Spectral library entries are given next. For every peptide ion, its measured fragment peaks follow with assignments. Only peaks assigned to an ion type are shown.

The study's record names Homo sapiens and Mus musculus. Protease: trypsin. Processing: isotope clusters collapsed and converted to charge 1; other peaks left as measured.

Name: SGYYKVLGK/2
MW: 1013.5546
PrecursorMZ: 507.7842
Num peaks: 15
129.10 36 y1-18
130.09 9 y1-17
136.07 63 imm(Y)
145.06 7 b2
147.11 19 y1
186.12 6 y2-18
204.13 18 y2
308.12 22 b3
317.22 5 y3
544.38 13 y5
698.34 5 b6
707.44 30 y6
870.50 22 y7
927.52 19 y8
1014.56 100 prec
Estimated probability: 0.99